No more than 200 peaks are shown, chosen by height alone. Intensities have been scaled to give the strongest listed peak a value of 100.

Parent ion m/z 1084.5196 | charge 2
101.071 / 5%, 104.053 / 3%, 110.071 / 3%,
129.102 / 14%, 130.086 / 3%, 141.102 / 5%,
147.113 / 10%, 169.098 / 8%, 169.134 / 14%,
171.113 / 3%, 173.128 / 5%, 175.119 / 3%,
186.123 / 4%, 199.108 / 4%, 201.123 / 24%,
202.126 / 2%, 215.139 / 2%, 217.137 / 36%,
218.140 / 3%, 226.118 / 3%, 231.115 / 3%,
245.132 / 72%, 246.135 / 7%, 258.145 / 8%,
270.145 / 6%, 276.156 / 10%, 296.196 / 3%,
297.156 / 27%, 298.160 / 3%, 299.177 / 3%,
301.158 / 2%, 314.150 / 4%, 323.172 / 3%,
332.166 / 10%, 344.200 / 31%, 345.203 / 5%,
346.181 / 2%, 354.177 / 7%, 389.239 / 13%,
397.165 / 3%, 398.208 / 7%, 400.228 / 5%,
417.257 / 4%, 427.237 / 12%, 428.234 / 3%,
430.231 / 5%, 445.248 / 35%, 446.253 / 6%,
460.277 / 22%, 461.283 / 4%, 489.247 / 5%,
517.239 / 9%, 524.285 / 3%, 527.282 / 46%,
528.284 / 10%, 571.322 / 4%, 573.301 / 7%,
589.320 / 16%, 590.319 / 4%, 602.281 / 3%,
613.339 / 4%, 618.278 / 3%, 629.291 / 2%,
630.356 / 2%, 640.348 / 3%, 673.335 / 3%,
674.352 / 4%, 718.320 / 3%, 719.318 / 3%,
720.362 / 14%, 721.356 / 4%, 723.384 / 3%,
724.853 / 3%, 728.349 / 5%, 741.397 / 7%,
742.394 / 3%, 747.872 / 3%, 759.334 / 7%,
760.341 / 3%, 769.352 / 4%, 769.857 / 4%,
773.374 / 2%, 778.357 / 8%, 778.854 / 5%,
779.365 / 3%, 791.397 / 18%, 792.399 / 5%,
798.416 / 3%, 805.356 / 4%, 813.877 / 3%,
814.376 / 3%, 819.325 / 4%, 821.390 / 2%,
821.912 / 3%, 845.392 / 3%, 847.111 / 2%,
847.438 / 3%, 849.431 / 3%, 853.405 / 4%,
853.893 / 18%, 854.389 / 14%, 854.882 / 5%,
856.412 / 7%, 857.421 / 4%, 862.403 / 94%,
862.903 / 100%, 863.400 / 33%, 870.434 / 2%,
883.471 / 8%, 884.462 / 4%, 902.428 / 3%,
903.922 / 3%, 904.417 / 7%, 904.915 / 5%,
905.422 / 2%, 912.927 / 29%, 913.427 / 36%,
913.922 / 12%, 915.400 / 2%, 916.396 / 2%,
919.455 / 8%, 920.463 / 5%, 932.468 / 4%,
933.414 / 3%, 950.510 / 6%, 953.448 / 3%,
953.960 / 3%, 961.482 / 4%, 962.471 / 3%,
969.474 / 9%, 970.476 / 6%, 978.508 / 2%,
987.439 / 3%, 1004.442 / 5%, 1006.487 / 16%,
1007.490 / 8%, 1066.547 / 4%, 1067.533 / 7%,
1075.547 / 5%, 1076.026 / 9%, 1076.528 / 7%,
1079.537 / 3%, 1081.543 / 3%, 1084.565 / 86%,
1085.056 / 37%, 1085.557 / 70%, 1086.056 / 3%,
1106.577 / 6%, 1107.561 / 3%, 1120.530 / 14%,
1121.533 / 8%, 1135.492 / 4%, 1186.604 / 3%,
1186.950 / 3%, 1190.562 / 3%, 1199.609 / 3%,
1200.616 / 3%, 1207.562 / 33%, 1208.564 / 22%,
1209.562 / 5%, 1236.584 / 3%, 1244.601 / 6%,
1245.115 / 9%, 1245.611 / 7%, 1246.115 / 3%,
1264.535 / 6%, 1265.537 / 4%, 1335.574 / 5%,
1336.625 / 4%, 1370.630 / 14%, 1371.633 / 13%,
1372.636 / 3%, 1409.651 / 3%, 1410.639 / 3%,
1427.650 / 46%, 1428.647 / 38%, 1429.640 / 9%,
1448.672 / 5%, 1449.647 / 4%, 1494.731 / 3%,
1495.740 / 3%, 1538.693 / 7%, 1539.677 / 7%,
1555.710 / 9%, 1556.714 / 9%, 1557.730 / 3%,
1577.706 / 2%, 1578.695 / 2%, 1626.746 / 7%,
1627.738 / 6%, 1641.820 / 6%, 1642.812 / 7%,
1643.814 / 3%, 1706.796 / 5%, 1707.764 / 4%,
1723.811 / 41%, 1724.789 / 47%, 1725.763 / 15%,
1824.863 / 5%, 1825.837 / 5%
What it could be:
* LMVTPAQGYSNSQAMEALEK (almost certain)
Mods: none; Formula: C92H150N24O32S2; Error: -2.0 ppm; Intensity explained: 63%; Backbone bonds with an ion: 18 of 19; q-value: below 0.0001; Species: Akkermansia muciniphila; Observed mass: 2167.025 Da; Residues whose order the peaks leave open: L1-M2
Peak identities: 101.071 imm(Q), 104.053 imm(M), 129.102 y1-H2O, 130.086 y1-NH3, 141.102 PA-CO internal, 147.113 y1, 169.098 PA internal, 171.113 TP-CO internal, 173.128 VT-CO internal, 199.108 TP internal, 201.123 VT internal, 202.126 VT internal 13C, 217.137 a2, 218.140 a2 13C, 231.115 MV internal, 245.132 b2, 246.135 b2 13C, 258.145 y2-H2O, 270.145 TPA internal, 276.156 y2, 297.156 PAQ internal, 298.160 PAQ internal 13C, 332.166 MVT internal, 344.200 b3, 345.203 b3 13C, 354.177 PAQG internal, 389.239 y3, 417.257 a4, 427.237 b4-H2O, 445.248 b4, 446.253 b4 13C, 460.277 y4, 461.283 y4 13C, 517.239 PAQGY internal, 524.285 b5-H2O, 589.320 y5, 590.319 y5 13C, 613.339 b6, 720.362 y6, 723.384 b7-H2O, 741.397 b7, 742.394 b7 13C, 769.352 y14-H2O(2+), 769.857 y14-H2O(2+) 13C, 778.357 y14(2+), 778.854 y14(2+) 13C, 791.397 y7, 792.399 y7 13C, 798.416 b8, 805.356 y15-NH3(2+), 813.877 y15(2+), 814.376 y15(2+) 13C, 853.405 y16-H2O(2+), 853.893 y16-NH3(2+), 854.389 y16-NH3(2+) 13C, 862.403 y16(2+), 862.903 y16(2+) 13C, 863.400 y16(2+) 13C2, 902.428 y8-NH3, 903.922 y17-H2O(2+), 904.417 y17-NH3(2+), 904.915 y17-NH3(2+) 13C, 905.422 y17-NH3(2+) 13C2, 912.927 y17(2+), 913.427 y17(2+) 13C, 913.922 y17(2+) 13C2, 919.455 y8, 920.463 y8 13C, 953.448 y18-H2O(2+), 961.482 b9, 1006.487 y9, 1007.490 y9 13C, 1120.530 y10, 1121.533 y10 13C, 1207.562 y11, 1208.564 y11 13C, 1209.562 y11 13C2, 1370.630 y12, 1371.633 y12 13C, 1372.636 y12 13C2, 1427.650 y13, 1428.647 y13 13C, 1429.640 y13 13C2, 1538.693 y14-NH3, 1555.710 y14, 1556.714 y14 13C, 1557.730 y14 13C2, 1626.746 y15, 1627.738 y15 13C, 1723.811 y16

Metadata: Taxonomy: Akkermansia muciniphila ATCC BAA-835. Sample conditions: strain: MucT (ATCC BAA-835); material: cells; medium: basal medium; treatment: vehicle control; time: 21 h. Protein digestion was performed with trypsin. Tandem mass spectra were obtained on Orbitrap Exploris 480 by means of HCD fragmentation.